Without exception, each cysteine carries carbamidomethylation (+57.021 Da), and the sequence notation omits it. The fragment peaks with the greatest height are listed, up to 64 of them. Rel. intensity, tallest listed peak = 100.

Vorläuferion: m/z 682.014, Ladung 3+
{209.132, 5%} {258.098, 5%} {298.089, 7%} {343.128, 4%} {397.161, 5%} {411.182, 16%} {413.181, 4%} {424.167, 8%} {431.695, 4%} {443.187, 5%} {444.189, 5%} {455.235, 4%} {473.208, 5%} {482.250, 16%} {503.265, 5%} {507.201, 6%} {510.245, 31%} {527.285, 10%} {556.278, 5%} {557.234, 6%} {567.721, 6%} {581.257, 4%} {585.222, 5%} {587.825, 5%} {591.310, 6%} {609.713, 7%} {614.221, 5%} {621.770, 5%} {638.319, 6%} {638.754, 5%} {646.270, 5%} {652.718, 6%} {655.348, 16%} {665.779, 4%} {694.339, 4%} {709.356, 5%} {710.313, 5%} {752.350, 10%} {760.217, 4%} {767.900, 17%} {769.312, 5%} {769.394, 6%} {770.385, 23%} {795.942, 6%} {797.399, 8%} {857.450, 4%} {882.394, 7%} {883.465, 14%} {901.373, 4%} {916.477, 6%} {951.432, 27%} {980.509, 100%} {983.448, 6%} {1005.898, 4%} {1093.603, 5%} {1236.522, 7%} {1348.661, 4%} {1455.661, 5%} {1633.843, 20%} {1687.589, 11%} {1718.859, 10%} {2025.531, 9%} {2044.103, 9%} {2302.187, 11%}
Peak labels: 411.182 b3 | 431.695 b8-H2O++ | 482.250 y8-NH3++ | 510.245 b4 | 638.319 y5-NH3 | 655.348 y5 | 694.339 b6 | 767.900 y14++ | 770.385 y6 | 883.465 y7 | 951.432 b9 | 980.509 y8 | 1093.603 y9 | 1633.843 y15
What it could be:
- LCHVPSGEALPLDHTLER: 0.90
Molecular formula: C88H142N26O28S; Intensity explained: 50%; Bond coverage: 8 of 17; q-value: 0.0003; Protein match: AN1-type zinc finger protein 1 (Zfand1, Q8BFR6); Residues: 216-233

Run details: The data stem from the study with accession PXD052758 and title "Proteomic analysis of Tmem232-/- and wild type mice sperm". Derived from Mus musculus. The sample: material: sperm from caudal epididymis; time: 8 weeks old; multiplexed genotypes: Tmem232 knockout and wild type. Protein digestion was performed with trypsin. MS instrument: timsTOF Pro. Fragment peaks have been charge-reduced to 1+ wherever their charge could be determined.